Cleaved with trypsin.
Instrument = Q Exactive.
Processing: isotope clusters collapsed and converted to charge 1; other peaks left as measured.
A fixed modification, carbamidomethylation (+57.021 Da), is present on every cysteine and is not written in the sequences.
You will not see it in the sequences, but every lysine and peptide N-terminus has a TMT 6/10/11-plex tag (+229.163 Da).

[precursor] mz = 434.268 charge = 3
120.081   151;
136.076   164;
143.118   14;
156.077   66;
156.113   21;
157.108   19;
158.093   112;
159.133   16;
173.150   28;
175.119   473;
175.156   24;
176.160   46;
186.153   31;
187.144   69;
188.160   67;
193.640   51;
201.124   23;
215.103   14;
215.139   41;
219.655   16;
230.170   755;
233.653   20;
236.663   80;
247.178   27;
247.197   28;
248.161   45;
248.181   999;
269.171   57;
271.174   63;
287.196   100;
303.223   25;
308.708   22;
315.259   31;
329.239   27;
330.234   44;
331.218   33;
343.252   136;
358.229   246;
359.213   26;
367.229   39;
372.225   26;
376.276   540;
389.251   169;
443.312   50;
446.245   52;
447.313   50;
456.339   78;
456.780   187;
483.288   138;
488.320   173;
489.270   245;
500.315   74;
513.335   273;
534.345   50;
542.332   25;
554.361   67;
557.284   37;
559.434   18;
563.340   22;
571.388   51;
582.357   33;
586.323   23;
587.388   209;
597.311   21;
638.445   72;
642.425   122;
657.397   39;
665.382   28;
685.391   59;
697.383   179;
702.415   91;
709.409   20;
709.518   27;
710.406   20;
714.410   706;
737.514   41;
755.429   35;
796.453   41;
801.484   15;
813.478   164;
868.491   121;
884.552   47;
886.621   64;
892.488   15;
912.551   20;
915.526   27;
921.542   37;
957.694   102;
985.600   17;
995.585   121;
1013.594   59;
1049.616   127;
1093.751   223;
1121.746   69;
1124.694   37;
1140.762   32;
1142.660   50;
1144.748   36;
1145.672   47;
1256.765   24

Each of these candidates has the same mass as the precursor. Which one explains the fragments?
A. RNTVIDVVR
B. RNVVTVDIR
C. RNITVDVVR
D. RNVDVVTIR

RNVDVVTIR, candidate D.

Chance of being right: 99%
Fragment assignments: 157.11: y1-H2O, 158.09: y1-NH3, 175.12: y1, 193.64: b1²⁺, 230.17: tag ion, 271.17: y2-NH3, 372.23: y3-NH3, 389.25: y3, 456.78: b6²⁺, 483.29: b2-NH3, 488.32: y4, 500.32: b2, 571.39: a3, 582.36: b3-NH3, 587.39: y5, 685.39: y6-NH3, 697.38: b4-NH3, 702.42: y6, 714.41: b4, 796.45: b5-NH3, 801.48: y7, 813.48: b5, 884.55: a6, 912.55: b6, 915.53: y8, 985.60: a7, 995.59: b7-H2O, 1013.59: b7